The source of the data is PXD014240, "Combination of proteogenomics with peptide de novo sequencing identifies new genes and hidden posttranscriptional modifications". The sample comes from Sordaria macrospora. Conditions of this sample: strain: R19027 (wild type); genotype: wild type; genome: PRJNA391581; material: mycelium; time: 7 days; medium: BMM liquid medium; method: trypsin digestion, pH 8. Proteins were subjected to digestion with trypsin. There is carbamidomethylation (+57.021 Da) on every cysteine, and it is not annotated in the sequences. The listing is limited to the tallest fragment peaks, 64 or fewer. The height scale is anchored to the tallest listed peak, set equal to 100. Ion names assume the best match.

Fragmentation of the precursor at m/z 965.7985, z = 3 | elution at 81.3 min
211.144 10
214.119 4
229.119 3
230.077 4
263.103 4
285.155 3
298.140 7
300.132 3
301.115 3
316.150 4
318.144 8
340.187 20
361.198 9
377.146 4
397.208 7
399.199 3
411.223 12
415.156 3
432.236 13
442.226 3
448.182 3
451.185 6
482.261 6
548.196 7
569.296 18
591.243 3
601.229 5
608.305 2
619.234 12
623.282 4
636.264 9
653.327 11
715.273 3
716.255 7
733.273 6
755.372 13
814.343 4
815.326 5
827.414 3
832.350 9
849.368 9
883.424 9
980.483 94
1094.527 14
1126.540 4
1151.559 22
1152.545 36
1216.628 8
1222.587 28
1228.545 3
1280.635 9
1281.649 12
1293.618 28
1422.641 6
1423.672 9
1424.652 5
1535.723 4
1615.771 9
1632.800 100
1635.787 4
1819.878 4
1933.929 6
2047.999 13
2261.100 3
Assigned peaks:
361.198	y2
432.236	y3
569.296	y4
285.155	y4(2+)
755.372	y5
883.424	y7
442.226	y7(2+)
980.483	y8
1094.527	y9
1151.559	y10
1222.587	y11
1293.618	y12
1422.641	y13
1535.723	y14
1632.800	y15
1933.929	y18
1280.635	y24(2+)
451.185	b4
636.264	b6
849.368	b8
1615.771	y15-NH3
318.144	b3-H2O
548.196	b5-NH3
619.234	b6-NH3
733.273	b7-NH3
832.350	b8-NH3
211.144	int. PL
214.119	int. NV
229.119	int. LD
230.077	int. DN
263.103	int. FD
298.140	int. LDS-H2O
300.132	int. NAN
301.115	int. DNA
316.150	int. LDS
340.187	int. PLE
377.146	int. FDN
399.199	int. NANV
411.223	int. PLEA
415.156	int. DNAN
448.182	int. FDNA
482.261	int. PLEAA
Best candidate: STFDNANVLDSVPLEAAGNPGAWHAWR
Confidence: firm
Mods: none; Intensity explained: 78%; Bond coverage: 18 of 26; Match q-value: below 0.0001; Organism: Sordaria macrospora